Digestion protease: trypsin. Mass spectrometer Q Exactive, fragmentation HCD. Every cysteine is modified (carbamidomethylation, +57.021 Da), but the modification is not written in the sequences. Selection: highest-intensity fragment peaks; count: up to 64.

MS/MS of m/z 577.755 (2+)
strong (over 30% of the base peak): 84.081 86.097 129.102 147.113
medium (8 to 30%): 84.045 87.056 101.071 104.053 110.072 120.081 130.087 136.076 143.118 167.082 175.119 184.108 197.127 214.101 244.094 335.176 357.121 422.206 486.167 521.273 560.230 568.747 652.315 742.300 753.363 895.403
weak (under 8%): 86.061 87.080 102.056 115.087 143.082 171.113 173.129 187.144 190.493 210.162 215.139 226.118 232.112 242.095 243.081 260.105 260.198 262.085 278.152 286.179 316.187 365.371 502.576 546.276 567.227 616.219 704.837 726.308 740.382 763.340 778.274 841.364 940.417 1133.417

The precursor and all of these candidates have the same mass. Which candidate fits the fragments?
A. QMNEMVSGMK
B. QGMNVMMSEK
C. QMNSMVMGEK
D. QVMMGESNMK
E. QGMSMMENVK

Best fit: A
The counts of b and y ions that match are 8 for A, 1 for B, 3 for C, 2 for D and 1 for E.

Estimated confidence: almost certain
Fragment annotation: imm. E-H2O = 84.045, imm. K-NH3 = 84.081, imm. N = 87.056, a(1) = 101.071, imm. E = 102.056, imm. M = 104.053, y(1)-H2O = 129.102, y(1)-NH3 = 130.087, y(1) = 147.113, a(2) = 232.112, b(2)-H2O = 242.095, b(2)-NH3 = 243.081, b(2) = 260.105, y(2) = 278.152, y(3) = 335.176, b(3)-NH3 = 357.121, y(4) = 422.206, b(4)-NH3 = 486.167, y(5) = 521.273, prec-H2O 2+ = 568.747, b(5)-H2O = 616.219, y(6) = 652.315, y(7)-H2O = 763.340, y(8) = 895.403